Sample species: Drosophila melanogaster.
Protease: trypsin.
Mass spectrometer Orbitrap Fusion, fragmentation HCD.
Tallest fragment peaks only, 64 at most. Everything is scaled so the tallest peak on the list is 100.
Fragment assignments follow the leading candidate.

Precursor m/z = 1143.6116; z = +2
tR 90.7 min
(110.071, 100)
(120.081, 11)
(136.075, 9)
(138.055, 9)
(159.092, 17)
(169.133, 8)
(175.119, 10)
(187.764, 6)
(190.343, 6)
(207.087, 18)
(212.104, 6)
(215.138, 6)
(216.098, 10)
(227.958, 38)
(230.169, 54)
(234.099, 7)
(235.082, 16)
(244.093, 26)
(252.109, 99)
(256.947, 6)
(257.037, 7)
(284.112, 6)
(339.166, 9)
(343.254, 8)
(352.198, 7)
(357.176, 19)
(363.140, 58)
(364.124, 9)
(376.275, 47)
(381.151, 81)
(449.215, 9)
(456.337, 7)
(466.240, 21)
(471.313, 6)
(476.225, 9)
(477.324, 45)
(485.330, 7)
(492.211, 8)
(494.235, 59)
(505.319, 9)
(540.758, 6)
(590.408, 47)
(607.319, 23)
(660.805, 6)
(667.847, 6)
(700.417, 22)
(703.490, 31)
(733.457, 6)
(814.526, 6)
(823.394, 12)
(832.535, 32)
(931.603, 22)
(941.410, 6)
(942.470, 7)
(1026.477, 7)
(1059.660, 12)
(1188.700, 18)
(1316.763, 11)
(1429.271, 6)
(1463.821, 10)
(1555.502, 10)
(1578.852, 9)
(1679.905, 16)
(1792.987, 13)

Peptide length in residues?
17 residues long.

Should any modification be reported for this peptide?
Yes. Mods: a TMT 6/10/11-plex tag on K17.

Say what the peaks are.
376.28 y1 +K(+229.16), 477.32 y2 +T, 590.41 y3 +L, 703.49 y4 +I, 832.54 y5 +E, 931.60 y6 +V, 1059.66 y7 +Q, 1188.70 y8 +E, 1316.76 y9 +Q, 1463.82 y10 +F, 1578.85 y11 +D, 1679.91 y12 +T, 1792.99 y13 +I, 252.11 b2 +HN, 381.15 b3 +E, 494.24 b4 +I, 607.32 b5 +I, 823.39 b7 +TD, 814.53 y5-H2O, 234.10 b2-H2O, 235.08 b2-NH3, 363.14 b3-H2O, 364.12 b3-NH3, 476.23 b4-H2O, 540.76 b9-H2O 2+, 466.24 a4, 215.14 internal IT, 216.10 internal NE-CO, 244.09 internal NE, 339.17 internal NEI-H2O, 357.18 internal NEI, 492.21 internal TDFQ, 110.07 Imm-H, 120.08 Imm-F, 230.17 tag ion

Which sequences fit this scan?
HNEIITDFQEQVEILTK(+229.16)
Assignment confidence: 99%

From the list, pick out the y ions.
y1, y2, y3, y4, y5, y6, y7, y8, y9, y10, y11, y12 and y13.

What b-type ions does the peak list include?
b2, b3, b4, b5 and b7.